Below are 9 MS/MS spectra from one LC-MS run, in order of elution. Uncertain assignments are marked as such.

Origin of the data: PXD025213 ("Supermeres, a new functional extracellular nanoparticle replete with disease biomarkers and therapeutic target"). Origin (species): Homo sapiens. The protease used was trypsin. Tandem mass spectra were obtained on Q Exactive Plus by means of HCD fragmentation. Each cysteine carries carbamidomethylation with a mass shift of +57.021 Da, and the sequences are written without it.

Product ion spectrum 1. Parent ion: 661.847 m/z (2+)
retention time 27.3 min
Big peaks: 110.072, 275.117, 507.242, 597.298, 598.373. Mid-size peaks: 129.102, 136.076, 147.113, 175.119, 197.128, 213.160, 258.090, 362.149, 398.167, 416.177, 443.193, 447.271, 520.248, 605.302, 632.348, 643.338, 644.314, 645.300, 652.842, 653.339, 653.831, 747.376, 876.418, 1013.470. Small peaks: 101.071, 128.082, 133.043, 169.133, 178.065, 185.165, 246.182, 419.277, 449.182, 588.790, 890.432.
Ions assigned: 147.113 (y1) | 632.348 (y5) | 747.376 (y6) | 876.418 (y7) | 1013.470 (y8) | 507.242 (y8^2) | 197.128 (b2) | 447.271 (b4) | 588.790 (b10^2) | 129.102 (y1-H2O) | 169.133 (a2) | 419.277 (a4) | 652.842 (prec-H2O^2) | 101.071 (imm Q) | 110.072 (imm H) | 653.339 (prec-H2O^2+i)
Top hit: [Delta:H(2)C(2)]-LGIHEDSQNRK - 50%
Neutral mass: 1321.679 Da

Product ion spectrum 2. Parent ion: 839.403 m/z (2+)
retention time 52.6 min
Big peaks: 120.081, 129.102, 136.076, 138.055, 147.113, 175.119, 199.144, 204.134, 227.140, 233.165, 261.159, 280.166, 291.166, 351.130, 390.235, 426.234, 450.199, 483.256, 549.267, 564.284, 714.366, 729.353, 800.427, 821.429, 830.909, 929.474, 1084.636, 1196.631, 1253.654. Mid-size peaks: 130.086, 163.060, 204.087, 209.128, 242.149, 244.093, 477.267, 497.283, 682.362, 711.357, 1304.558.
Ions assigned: 147.113 (y1) | 204.134 (y2) | 291.166 (y3) | 390.235 (y4) | 477.267 (y5) | 729.353 (y7) | 1304.558 (y11) | 261.159 (b2) | 129.102 (y1-H2O) | 130.086 (y1-NH3) | 233.165 (a2) | 120.081 (imm F)
Top hit: IFINNEW[Dioxidation]HDSVSGK - 85%
Taxon: Homo sapiens; Neutral mass: 1676.791 Da

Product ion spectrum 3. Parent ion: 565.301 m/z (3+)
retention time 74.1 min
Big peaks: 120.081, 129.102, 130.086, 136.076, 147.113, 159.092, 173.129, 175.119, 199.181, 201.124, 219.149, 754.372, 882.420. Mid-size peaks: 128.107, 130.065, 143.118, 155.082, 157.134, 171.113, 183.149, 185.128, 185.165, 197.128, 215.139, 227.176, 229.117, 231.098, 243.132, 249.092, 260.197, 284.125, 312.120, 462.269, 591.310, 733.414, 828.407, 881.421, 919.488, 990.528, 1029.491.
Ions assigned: 147.113 (y1) | 260.197 (y2) | 733.414 (y6) | 919.488 (y7) | 990.528 (y8) | 227.176 (b2) | 129.102 (y1-H2O) | 130.086 (y1-NH3) | 199.181 (a2) | 159.092 (imm W)
Top hit: LLM[Oxidation]TEVAWTKDELK picked at isotope +1 - 90%
Taxon: Homo sapiens; Neutral mass: 1692.881 Da (M+1 peak)

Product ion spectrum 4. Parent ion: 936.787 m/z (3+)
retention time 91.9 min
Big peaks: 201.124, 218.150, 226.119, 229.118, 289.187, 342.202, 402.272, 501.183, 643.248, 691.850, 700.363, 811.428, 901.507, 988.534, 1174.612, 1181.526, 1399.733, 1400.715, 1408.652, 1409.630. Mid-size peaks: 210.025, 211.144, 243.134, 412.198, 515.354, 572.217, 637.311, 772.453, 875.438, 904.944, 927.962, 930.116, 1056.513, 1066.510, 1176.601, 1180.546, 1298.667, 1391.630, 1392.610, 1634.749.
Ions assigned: 218.150 (y2) | 289.187 (y3) | 402.272 (y4) | 515.354 (y5) | 772.453 (y7) | 901.507 (y8) | 988.534 (y9) | 1174.612 (y10) | 1399.733 (y12) | 700.363 (y12^2) | 229.118 (b2) | 342.202 (b3) | 1180.546 (b10) | 1409.630 (b12) | 1634.749 (b14) | 691.850 (y12-NH3^2) | 1391.630 (b12-H2O) | 1392.610 (b12-NH3) | 201.124 (a2) | 226.119 (internal PQ) | 243.134 (internal EL) | 412.198 (internal PQW)
Top hit: VELFFKDDAN[Deamidated]NDPQWSEEQLIAAK - 40% / VELFFKDDANN[Deamidated]DPQWSEEQLIAAK - 5%
Neutral mass: 2807.339 Da

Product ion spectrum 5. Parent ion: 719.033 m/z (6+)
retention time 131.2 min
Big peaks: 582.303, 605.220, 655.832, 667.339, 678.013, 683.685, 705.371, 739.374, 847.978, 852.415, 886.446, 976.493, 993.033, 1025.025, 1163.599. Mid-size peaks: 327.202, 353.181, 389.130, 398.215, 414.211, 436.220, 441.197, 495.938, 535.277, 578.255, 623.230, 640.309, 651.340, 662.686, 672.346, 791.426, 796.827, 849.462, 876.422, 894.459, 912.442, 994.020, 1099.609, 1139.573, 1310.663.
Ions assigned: 398.215 (y3) | 535.277 (y4) | 852.415 (y7) | 1163.599 (y10) | 582.303 (y10^2) | 1310.663 (y11) | 655.832 (y11^2) | 705.371 (y12^2) | 976.493 (y17^2) | 651.340 (y17^3) | 1025.025 (y18^2) | 683.685 (y18^3) | 912.442 (b10) | 1139.573 (b12) | 327.202 (internal QVV) | 353.181 (internal PPAS) | 389.130 (internal ADSD) | 414.211 (internal VQW) | 640.309 (internal PPASTW)
Top hit: GSTPEAAAQVVQWVSFADSDIVPPASTWVFPTLGIM[Oxidation]HHNK picked at isotope +2 - 90%
Taxon: Homo sapiens; Neutral mass: 4308.154 Da (M+2 peak)

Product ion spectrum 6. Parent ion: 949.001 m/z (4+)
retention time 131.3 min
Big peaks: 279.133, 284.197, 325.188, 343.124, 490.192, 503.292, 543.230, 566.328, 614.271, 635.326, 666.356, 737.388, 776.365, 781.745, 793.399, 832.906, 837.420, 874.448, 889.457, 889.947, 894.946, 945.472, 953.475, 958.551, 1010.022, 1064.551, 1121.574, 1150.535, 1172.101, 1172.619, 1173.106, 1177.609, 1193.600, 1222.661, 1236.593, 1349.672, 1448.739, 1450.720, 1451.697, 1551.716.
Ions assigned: 503.292 (y4) | 666.356 (y5) | 737.388 (y6) | 874.448 (y7) | 1150.535 (y9) | 1551.716 (y13) | 776.365 (y13^2) | 832.906 (y14^2) | 889.457 (y15^2) | 953.475 (y16^2) | 1010.022 (y17^2) | 1172.101 (y20^2) | 781.745 (y20^3) | 1193.600 (y32^3) | 793.399 (b8) | 1349.672 (b13) | 1448.739 (b14) | 1450.720 (b27-NH3^2) | 325.188 (internal PNL) | 566.328 (internal PNLIQ)
Top hit: VLTTAGSYVRDDAVPNLIQLITNSVEM[Oxidation]HAYTVQR picked at isotope +2 - 80% / VLTTAGSYVRDDAVPN[Deamidated]LIQLITNSVEM[Oxidation]HAYTVQR picked at isotope +1 - 5%
Taxon: Homo sapiens; Neutral mass: 3791.975 Da (M+2 peak)

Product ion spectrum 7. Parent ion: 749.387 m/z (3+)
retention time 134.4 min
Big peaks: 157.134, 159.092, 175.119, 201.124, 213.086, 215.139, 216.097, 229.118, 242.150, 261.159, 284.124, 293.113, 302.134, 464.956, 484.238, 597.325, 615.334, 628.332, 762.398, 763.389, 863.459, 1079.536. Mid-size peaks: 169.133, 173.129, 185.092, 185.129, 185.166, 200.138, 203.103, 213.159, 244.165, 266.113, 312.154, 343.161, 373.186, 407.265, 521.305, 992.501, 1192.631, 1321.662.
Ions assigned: 407.265 (y3) | 521.305 (y4) | 261.159 (y4^2) | 863.459 (y7) | 992.501 (y8) | 1079.536 (y9) | 1192.631 (y10) | 1321.662 (y11) | 302.134 (b3) | 615.334 (b6) | 762.398 (b7) | 213.086 (b2-H2O) | 284.124 (b3-H2O) | 484.238 (b5-H2O) | 597.325 (b6-H2O) | 203.103 (a2) | 157.134 (internal AI-CO) | 173.129 (internal IS-CO) | 185.129 (internal AI) | 201.124 (internal IS) | 229.118 (internal DL) | 293.113 (internal YE) | 343.161 (internal NDL)
Top hit: [Acetyl]-STAISLFYELSENDLNFIK - 75%
Neutral mass: 2245.139 Da

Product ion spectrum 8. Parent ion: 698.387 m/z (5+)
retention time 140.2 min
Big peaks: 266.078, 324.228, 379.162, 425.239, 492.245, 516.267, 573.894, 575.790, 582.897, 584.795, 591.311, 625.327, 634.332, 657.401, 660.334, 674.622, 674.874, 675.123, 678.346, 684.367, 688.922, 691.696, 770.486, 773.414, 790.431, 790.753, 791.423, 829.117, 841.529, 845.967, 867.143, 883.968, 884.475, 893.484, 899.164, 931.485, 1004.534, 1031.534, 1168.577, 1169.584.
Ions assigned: 1031.534 (y9) | 516.267 (y9^2) | 1168.577 (y10) | 584.795 (y10^2) | 634.332 (y11^2) | 883.968 (y16^2) | 1004.534 (y18^2) | 867.143 (y23^3) | 575.790 (y10-H2O^2) | 625.327 (y11-H2O^2) | 884.475 (y16^2+i) | 1169.584 (y10+i)
Top hit: EHLLVSIPLLIN[Deamidated]HLQAESIVVHTYAAHALER - 15% / EHLLVSIPLLINHLQAESIVVHTYAAHALER picked at isotope +1 - 10%
Neutral mass: 3486.899 Da

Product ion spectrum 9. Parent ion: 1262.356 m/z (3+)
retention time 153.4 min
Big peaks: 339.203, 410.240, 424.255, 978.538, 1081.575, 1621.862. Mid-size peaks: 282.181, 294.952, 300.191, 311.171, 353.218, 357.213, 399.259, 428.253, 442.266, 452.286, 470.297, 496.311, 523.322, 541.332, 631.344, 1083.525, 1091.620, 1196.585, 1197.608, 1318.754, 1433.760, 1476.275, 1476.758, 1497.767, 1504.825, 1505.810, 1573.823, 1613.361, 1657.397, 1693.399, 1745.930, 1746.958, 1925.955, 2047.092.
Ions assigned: 631.344 (y5) | 978.538 (y8) | 1091.620 (y9) | 1318.754 (y11) | 1433.760 (y12) | 1504.825 (y13) | 1745.930 (y15) | 2047.092 (y18) | 1621.862 (y30^2) | 1657.397 (y31^2) | 300.191 (b3) | 399.259 (b4) | 470.297 (b5) | 541.332 (b6) | 1613.361 (y30-NH3^2) | 282.181 (b3-H2O) | 452.286 (b5-H2O) | 523.322 (b6-H2O) | 339.203 (internal VAAP) | 357.213 (internal SVVA)
Top hit: LSVVAAPPVGSIGECSVISTIQLADQVLPHLLEVDR picked at isotope +2 - 90%
Taxon: Homo sapiens; Neutral mass: 3784.046 Da (M+2 peak)